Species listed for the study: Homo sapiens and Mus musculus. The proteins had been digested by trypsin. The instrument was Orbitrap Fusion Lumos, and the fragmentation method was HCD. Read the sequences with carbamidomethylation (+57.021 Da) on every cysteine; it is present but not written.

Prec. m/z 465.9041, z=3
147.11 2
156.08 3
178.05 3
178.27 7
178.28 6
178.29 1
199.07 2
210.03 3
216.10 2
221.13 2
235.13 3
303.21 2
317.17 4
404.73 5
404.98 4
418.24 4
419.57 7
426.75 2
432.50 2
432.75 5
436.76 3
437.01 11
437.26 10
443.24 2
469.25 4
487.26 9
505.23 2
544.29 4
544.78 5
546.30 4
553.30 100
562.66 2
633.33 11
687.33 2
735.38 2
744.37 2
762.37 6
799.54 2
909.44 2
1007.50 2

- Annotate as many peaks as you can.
  633.33 [y5+]; 487.26 [b4+]; 762.37 [y6+]; 469.25 [b4-H2O+]; 418.24 [y3+]; 317.17 [y5++]; 546.30 [y4+]; 235.13 [b4-H2O++]; 303.21 [y2+]; 744.37 [y6-H2O+]; 147.11 [y1+]; 909.44 [y7+]

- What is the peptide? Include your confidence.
  RQTTFESQDRK [99%]

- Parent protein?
  Nucleolar protein 8 (NOL8, Q76FK4, Homo sapiens), residues 647 to 657.

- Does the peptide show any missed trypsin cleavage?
  Total missed: 2 (after R1 and R10).